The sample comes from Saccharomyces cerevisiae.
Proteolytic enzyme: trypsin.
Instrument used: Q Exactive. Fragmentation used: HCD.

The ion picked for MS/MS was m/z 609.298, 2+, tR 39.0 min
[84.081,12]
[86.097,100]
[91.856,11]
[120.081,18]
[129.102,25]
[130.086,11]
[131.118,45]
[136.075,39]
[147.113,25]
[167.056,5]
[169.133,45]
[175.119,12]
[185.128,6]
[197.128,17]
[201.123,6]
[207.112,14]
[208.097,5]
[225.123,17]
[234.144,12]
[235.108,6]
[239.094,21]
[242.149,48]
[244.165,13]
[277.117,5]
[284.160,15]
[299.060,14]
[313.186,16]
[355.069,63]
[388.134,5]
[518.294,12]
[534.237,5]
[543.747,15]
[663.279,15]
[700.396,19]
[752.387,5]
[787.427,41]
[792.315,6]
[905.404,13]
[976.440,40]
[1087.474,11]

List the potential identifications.
LQALEEEEEK (high, 99%)

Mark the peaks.
immonium L/I at 86.10, b2 at 242.15, y8 at 976.44, y1 at 147.11, y1-18 at 129.10, b2-17 at 225.12, b3 at 313.19, y9-18(2+) at 543.75, y5 at 663.28, y7 at 905.40, immonium K-17 at 84.08, y9-17 at 1087.47, y1-17 at 130.09, y6 at 792.32, EEE internal at 388.13, y4 at 534.24

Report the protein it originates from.
Nucleolar GTP-binding protein 1 (NOG1, Q02892), residues 453 to 462.

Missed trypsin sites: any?
The peptide contains none.